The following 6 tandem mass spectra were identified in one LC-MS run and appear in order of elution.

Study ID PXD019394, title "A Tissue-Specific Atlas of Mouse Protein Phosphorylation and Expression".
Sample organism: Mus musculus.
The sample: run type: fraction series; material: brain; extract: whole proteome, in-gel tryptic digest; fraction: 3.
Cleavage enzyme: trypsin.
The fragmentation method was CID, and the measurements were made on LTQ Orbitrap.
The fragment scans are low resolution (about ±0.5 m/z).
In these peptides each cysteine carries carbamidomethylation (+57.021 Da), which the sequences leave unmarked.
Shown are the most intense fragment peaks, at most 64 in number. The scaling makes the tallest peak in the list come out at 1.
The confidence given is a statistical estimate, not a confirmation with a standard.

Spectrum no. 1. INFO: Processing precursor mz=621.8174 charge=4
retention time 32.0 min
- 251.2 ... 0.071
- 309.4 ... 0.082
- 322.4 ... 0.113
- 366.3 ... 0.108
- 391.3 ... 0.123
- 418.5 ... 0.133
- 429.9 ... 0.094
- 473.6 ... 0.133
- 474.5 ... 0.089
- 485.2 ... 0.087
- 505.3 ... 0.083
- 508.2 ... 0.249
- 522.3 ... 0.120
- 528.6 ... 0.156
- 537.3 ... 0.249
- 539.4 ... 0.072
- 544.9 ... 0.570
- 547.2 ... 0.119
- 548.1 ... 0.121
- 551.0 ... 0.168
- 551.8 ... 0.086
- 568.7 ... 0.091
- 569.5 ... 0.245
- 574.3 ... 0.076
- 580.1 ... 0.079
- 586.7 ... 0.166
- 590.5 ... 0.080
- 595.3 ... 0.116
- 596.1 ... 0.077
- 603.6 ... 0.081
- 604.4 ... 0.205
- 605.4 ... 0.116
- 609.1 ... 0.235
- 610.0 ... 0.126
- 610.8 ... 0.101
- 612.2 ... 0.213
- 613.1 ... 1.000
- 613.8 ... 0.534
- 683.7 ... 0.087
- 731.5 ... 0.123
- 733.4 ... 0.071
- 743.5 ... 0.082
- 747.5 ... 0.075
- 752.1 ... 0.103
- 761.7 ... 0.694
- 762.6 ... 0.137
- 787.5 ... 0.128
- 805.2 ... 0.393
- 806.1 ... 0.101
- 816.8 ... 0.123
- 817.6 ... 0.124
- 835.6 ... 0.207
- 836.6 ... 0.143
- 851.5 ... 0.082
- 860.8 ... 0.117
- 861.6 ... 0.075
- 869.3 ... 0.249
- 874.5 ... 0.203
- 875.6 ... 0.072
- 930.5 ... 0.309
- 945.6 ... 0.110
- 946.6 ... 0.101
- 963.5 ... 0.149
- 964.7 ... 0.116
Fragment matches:
505.3,y4-NH3 or b4-NH3
522.3,y4 or b4
761.7,y13++
805.2,y14++
835.6,y7
836.6,y7 M+1
869.3,y15++
963.5,b8
Likeliest peptide: QQQHLLQSPVSHHEPESPHLR, 0.99
Mods: none
Molecular formula: C107H166N36O33
Backbone bonds with an ion: 4 of 20
Protein's organism: Mus musculus
Measured neutral mass: 2483.240 Da
Residues the ladder does not order: Q1-L6, P9-E14, P15-R21

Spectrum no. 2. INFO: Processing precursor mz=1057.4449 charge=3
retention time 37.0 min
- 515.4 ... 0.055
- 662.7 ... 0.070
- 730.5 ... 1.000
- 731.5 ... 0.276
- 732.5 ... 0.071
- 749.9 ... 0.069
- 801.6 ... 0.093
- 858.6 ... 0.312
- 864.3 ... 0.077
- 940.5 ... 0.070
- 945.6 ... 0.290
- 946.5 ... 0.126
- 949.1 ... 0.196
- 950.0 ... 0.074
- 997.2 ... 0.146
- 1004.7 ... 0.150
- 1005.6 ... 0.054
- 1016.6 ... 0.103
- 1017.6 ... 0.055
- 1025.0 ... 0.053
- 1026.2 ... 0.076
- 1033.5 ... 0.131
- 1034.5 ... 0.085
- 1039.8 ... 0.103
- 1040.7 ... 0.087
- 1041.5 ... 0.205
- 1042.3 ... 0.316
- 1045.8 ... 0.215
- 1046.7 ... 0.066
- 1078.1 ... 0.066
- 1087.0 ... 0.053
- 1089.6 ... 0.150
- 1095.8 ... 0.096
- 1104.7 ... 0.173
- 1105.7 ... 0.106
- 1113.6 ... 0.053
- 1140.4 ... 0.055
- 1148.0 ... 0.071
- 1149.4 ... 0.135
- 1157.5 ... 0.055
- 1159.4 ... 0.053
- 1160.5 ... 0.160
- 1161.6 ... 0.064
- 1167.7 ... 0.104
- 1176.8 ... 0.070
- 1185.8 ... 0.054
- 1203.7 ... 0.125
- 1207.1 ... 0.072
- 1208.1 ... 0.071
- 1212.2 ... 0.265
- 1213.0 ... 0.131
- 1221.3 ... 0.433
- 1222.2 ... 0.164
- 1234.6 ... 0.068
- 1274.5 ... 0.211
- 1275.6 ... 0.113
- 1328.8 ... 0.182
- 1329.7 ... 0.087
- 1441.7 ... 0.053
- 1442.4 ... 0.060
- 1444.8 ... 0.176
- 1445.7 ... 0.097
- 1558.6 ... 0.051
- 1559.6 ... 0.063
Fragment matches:
515.4,b5
730.5,y6
801.6,y7
858.6,y8
945.6,y9
946.5,y9 M+1
949.1,y19++
997.2,b19-H2O++
1016.6,y10
1017.6,y10 M+1
1041.5,y21++
1078.1,b21++
1089.6,b10
1104.7,b22-H2O++
1113.6,b22++
1149.4,y23++
1160.5,y12
1161.6,y12 M+1
1176.8,b24-H2O++
1185.8,b24++
1212.2,b25-H2O++
1221.3,b25++
1274.5,b12
1275.6,b12 M+1
1328.8,y26++
1444.8,b14
1445.7,b14 M+1
1558.6,b15
Likeliest peptide: CSPAVDEDSQGQGLNDSSYGSASGAPSQQDR, 0.90
Mods: only the fixed ones
Molecular formula: C124H192N40O56S
Backbone bonds with an ion: 12 of 30
Protein's organism: Mus musculus
Measured neutral mass: 3169.313 Da
Residues the ladder does not order: C1-V5, D6-D8, S9-Q10, G11-Q12, G13-L14, D16-Y19, G20-S21, P26-R31

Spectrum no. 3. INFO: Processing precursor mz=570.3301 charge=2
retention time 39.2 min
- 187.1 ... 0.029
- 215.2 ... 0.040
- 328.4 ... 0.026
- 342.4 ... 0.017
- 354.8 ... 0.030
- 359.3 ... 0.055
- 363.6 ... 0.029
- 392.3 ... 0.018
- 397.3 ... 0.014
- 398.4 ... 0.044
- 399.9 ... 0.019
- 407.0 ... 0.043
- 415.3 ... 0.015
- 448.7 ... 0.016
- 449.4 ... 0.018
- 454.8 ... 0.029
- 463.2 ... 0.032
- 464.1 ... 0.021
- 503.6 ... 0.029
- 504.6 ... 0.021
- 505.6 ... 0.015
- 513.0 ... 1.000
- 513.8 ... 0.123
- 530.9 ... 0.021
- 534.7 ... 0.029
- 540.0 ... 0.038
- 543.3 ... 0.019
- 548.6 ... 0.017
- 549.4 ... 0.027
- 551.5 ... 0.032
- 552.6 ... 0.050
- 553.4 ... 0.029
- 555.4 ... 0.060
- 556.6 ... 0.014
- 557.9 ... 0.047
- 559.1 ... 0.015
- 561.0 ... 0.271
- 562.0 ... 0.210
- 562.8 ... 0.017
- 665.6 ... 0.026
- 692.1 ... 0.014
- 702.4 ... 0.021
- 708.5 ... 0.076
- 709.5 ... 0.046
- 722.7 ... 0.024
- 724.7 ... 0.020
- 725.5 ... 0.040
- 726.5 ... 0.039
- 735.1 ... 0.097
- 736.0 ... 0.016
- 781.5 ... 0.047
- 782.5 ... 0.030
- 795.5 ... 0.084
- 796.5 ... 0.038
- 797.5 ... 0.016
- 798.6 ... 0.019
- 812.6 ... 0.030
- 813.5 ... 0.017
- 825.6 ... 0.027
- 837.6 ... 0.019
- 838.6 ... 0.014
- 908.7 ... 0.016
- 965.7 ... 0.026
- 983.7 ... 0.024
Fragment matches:
187.1,a2
215.2,b2
328.4,b3
359.3,y3
513.0,y9++
561.0,precursor-H2O++
708.5,y6-NH3
709.5,y6-NH3 M+1
725.5,y6
781.5,b7
782.5,b7 M+1
795.5,y7-NH3
796.5,y7-NH3 M+1
812.6,y7
813.5,y7 M+1
965.7,b9
Likeliest peptide: DVLSPLRPSR, 0.85; or another sequence or form, 0.15
Mods: none
Molecular formula: C49H86N16O15
Backbone bonds with an ion: 6 of 9
Protein's organism: Mus musculus
Measured neutral mass: 1138.646 Da
Residues the ladder does not order: P5-R7, P8-S9

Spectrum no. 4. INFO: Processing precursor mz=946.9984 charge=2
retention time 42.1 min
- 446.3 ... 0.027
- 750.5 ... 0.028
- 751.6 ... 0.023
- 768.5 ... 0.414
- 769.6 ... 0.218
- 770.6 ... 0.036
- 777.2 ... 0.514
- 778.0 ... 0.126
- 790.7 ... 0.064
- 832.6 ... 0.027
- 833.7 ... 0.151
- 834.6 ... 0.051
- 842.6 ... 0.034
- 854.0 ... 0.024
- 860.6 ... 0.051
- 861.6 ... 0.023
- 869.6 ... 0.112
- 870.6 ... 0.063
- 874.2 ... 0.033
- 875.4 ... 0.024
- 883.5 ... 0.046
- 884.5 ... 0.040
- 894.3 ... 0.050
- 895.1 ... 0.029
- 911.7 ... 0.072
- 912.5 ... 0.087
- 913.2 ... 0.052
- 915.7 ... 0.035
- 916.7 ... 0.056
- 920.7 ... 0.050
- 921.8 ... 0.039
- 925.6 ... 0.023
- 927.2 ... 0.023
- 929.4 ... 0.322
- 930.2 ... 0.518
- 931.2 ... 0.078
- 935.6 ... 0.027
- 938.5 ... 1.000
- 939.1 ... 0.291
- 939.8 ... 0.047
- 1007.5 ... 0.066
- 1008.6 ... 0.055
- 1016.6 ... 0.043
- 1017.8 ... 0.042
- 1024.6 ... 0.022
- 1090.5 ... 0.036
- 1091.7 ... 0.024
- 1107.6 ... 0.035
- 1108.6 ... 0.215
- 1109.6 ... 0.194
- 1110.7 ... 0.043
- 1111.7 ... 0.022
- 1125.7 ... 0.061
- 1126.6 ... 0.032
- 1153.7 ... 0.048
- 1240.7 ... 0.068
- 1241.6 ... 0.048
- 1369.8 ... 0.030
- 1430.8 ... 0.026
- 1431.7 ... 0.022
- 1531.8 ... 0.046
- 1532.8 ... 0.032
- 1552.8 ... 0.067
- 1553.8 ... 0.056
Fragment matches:
446.3,y4
750.5,y7-H2O
768.5,y7
769.6,y7 M+1
777.2,y15++
833.7,y16++
860.6,b9-NH3
861.6,b9-NH3 M+1
869.6,y8
870.6,y8 M+1
938.5,precursor-H2O++
1007.5,b10-NH3
1016.6,y9
1024.6,b10
1107.6,b11-H2O
1108.6,b11-NH3
1125.7,b11
1126.6,b11 M+1
1153.7,y10
1240.7,y11
1241.6,y11 M+1
1430.8,b14-NH3
1431.7,b14-NH3 M+1
1531.8,b15-NH3
1532.8,b15-NH3 M+1
1552.8,y15
1553.8,y15 M+1
Likeliest peptide: QVLPSGASHFTPPQTPTK, 0.99
Mods: none
Molecular formula: C85H133N23O26
Backbone bonds with an ion: 8 of 17
Protein's organism: Mus musculus
Measured neutral mass: 1891.982 Da
Residues the ladder does not order: Q1-V2, P4-A7, P12-Q14, T15-K18

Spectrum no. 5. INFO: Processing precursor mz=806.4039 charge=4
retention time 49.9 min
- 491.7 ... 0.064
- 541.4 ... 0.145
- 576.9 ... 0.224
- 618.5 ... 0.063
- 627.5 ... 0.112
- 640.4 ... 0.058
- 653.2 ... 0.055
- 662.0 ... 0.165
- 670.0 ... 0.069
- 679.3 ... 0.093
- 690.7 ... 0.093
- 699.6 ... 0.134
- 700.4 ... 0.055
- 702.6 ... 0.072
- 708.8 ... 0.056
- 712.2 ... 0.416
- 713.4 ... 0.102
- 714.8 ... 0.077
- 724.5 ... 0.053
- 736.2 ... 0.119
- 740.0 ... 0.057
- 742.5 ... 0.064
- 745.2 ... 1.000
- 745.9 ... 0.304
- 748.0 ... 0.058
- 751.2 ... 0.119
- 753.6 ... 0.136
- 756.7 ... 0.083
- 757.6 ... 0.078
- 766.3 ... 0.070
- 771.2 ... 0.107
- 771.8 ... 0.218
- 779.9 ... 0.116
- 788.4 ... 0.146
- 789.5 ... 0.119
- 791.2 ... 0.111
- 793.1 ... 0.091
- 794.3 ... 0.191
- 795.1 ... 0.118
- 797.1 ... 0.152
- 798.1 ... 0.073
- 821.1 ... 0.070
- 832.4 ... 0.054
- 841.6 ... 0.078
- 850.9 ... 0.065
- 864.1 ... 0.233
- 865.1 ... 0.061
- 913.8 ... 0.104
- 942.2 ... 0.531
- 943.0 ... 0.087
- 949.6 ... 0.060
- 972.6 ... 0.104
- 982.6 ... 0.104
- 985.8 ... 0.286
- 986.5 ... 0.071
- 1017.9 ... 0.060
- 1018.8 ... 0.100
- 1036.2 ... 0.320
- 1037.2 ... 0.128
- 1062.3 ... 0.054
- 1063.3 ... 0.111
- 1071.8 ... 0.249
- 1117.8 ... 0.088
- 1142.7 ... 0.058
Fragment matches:
491.7,b9++
576.9,b11++
627.5,b12++
670.0,y12++
699.6,b14++
712.2,y6
713.4,y6 M+1
864.1,y16++
913.8,y17++
942.2,y18++
982.6,b9
985.8,y19++
1036.2,y20++
1071.8,y21++
Likeliest peptide: RPQAITEDAVATSGVSTLSSTVSHDSQNAHR, 0.90
Mods: none
Molecular formula: C131H216N44O51
Backbone bonds with an ion: 9 of 30
Protein's organism: Mus musculus
Measured neutral mass: 3221.586 Da
Residues the ladder does not order: R1-A9, S16-S19, S20-D25, S26-R31

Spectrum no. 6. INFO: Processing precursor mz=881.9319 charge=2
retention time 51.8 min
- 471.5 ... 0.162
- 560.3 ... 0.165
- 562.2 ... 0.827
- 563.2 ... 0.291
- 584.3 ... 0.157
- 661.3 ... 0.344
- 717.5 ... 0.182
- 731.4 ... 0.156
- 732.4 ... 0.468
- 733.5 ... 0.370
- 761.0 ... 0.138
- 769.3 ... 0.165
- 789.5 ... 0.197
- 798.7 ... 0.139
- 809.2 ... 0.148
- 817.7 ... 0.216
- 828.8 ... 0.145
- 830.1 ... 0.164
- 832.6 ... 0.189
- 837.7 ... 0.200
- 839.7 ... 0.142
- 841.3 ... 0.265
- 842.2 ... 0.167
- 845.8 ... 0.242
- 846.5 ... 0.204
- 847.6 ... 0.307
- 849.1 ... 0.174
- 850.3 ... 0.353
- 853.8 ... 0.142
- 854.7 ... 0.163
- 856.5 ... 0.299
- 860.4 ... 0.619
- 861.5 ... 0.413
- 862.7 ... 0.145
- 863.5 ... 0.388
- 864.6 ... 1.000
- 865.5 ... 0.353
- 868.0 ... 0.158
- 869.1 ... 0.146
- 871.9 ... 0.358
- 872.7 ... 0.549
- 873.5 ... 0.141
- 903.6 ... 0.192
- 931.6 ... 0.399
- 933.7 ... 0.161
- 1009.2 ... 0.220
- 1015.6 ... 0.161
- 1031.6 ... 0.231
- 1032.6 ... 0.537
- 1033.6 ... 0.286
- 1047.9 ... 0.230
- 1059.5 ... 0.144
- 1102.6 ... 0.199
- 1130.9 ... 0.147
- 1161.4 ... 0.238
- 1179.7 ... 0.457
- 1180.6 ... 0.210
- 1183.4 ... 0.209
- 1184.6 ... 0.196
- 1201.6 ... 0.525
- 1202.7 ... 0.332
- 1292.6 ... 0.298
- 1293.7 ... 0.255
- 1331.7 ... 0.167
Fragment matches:
471.5,b4
562.2,y4
563.2,y4 M+1
584.3,b5
661.3,y5
731.4,b6
732.4,y6
761.0,y13++
832.6,b7
860.4,y7
861.5,y7 M+1
872.7,precursor-H2O++
903.6,b8
931.6,y8
1031.6,b9
1032.6,y9
1033.6,y9 M+1
1102.6,b10
1179.7,y10
1180.6,y10 M+1
1201.6,b11
1202.7,b11 M+1
1292.6,y11
1293.7,y11 M+1
Likeliest peptide: IEEVLM(+15.99)TAQAVEEER, 0.99
Mods: oxidation on M6
Molecular formula: C73H123N19O29S
Backbone bonds with an ion: 9 of 14
Protein's organism: Mus musculus
Measured neutral mass: 1761.849 Da
Residues the ladder does not order: I1-E2, E3-V4, E12-R15